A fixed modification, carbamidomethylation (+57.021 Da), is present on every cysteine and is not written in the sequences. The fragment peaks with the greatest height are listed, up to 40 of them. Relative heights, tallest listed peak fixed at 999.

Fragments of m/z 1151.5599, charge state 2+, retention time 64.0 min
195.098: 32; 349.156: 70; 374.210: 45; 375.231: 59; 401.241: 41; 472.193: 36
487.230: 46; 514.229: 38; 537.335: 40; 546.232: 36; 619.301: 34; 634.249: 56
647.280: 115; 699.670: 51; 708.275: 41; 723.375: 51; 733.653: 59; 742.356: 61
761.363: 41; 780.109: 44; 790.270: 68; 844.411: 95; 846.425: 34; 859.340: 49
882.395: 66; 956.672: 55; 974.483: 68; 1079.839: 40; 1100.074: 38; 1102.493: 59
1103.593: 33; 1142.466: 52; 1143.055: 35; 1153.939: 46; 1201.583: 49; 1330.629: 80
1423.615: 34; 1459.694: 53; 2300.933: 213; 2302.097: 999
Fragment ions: 375.231 is y3 +LSR, 619.301 is y5 +ED, 844.411 is y7 +PQ, 647.280 is b6, 1201.583 is b11, 742.356 is b7-H2O, 2302.097 is parent
Possible identities:
1. TQMTGQINVEVDAAPQEDLSR [90%]
Mods: none | Error: +6.3 ppm | Intensity explained: 45% | Cleavages seen: 5 of 20 | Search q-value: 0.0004 | Observed mass: 2301.105 Da | Residues the ladder does not order: T1-Q6, I7-V11, D12-A14, P15-Q16, E17-D18, L19-R21

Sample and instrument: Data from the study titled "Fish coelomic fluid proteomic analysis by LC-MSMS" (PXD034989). Digestion: trypsin. The mass spectrometer was timsTOF Pro.